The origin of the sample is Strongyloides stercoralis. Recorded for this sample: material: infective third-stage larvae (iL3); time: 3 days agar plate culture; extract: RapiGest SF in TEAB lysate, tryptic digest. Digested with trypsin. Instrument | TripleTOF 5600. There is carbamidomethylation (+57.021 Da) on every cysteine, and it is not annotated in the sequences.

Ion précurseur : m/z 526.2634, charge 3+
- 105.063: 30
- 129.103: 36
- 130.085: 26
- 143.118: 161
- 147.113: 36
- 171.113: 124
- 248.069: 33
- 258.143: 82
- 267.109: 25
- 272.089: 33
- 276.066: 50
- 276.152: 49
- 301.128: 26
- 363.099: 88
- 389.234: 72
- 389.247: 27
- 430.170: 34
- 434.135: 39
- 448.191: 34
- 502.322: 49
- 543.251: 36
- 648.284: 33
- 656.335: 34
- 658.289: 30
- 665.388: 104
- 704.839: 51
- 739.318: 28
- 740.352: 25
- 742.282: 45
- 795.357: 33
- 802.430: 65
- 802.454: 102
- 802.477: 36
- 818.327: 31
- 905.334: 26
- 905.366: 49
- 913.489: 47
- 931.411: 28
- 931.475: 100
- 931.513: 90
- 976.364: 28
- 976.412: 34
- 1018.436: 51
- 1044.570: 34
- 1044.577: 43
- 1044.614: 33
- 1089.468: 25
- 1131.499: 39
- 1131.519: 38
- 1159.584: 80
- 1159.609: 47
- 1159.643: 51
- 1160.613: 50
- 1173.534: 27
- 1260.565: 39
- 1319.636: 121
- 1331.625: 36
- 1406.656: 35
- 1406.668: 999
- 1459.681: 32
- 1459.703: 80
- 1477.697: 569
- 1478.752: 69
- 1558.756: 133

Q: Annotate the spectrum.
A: 147.11 is y_1 | 276.15 is y_2 | 389.23 is y_3 | 502.32 is y_4 | 665.39 is y_5 | 802.45 is y_6 | 931.48 is y_7 | 1044.57 is y_8 | 1159.61 is y_9 | 1319.64 is y_10 | 1406.66 is y_11 | 1477.70 is y_12 | 171.11 is b_2 | 258.14 is b_3 | 129.10 is y_1-H2O | 130.09 is y_1-NH3 | 913.49 is y_7-H2O | 1459.68 is y_12-H2O | 143.12 is a_2 | 363.10 is SCD internal | 430.17 is EHY internal | 434.14 is ASCD internal | 1160.61 is y_9 isotope

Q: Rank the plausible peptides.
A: VASCDIEHYLLEK
How sure: 0.99

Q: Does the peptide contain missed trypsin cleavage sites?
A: None present.

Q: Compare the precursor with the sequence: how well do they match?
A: m/z calculated: 526.2607. Resulting error: +5.1 ppm.

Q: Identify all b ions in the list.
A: b2 and b3.

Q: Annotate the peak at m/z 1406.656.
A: The peak at m/z 1406.656 is assigned to y_11, which represents the last 11 residues (SCDIEHYLLEK), charge 1+.